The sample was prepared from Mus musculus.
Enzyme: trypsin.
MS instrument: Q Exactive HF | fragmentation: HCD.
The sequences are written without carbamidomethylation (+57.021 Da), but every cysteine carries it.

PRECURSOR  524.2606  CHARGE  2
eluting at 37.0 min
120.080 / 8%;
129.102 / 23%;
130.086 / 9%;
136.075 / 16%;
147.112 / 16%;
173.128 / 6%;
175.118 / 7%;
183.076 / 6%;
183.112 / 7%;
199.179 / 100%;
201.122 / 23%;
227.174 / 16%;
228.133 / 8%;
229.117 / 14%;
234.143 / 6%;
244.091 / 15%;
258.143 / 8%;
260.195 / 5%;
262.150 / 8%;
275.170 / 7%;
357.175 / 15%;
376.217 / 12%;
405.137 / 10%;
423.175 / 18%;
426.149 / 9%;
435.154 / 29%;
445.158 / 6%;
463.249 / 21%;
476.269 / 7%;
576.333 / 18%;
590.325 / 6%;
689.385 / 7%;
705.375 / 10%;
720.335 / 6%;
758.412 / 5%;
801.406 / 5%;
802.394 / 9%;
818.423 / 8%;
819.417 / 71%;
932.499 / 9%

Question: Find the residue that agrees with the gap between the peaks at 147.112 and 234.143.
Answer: The spacing of 87.031 matches serine (S), whose residue mass is 87.032.

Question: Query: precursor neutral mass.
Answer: By the relation M = (m/z − 1.00728) × 2, M is 1046.507 Da.

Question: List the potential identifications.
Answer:
#1 VEVEDEISK (prob. 99%)

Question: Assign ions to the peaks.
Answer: y1-H2O = 129.102 | y1-NH3 = 130.086 | y1 = 147.112 | a2 = 201.122 | b2 = 229.117 | y2 = 234.143 | y4 = 476.269 | y6 = 720.335
Likely co-fragmented peptide: LINELSTQK, charge 2, m/z 523.29; its peaks: b2 = 227.174 | y2 = 275.170 | y3 = 376.217 | y4 = 463.249 | y5 = 576.333 | y6 = 705.375 | y7 = 819.417 | y8 = 932.499